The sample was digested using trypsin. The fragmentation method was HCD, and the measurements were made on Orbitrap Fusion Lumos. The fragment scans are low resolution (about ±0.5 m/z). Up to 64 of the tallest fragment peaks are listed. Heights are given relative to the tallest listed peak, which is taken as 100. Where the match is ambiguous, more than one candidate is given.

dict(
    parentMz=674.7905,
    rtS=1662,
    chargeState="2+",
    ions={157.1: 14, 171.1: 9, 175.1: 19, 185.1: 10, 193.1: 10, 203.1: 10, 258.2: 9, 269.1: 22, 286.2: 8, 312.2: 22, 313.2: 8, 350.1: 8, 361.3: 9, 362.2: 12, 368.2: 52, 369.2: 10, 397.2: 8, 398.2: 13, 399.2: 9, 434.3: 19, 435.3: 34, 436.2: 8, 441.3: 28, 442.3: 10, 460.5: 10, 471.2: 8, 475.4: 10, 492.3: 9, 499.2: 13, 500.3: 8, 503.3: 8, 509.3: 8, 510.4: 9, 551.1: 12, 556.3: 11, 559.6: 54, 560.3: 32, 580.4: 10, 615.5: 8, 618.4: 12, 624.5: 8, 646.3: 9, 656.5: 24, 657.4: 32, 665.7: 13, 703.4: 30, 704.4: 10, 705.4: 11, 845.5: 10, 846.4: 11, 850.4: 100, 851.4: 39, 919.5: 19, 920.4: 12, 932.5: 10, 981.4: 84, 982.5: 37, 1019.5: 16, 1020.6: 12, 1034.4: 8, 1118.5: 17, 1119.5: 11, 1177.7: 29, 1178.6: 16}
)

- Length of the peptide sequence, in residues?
  10 residues long.

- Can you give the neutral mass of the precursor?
  With 1.00728 as the proton mass, (m/z − 1.00728) × 2 = 1347.566 Da.

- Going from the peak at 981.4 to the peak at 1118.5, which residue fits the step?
  The gap equals 137.1 and corresponds to histidine (H), which has a residue mass of 137.1.

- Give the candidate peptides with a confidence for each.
  TEHMFFDEHR, 0.99

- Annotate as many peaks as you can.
  850.4 y6 | 981.4 y7 | 559.6 y8++ | 368.2 b3 | 851.4 y6 M+1 | 982.5 y7 M+1 | 703.4 y5 | 441.3 y3 | 312.2 y2 | 175.1 y1 | 1118.5 y8 | 157.1 y1-H2O | 665.7 precursor-H2O++ | 499.2 b4 | 556.3 y4 | 1119.5 y8 M+1 | 442.3 y3 M+1 | 704.4 y5 M+1 | 369.2 b3 M+1 | 203.1 a2 | 646.3 b5 | 397.2 b6++ | 471.2 a4 | 624.5 y9++ | 615.5 y9-H2O++ | 350.1 b3-H2O

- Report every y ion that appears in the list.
  y1, y2, y3, y4, y5, y6, y7, y8 and y9.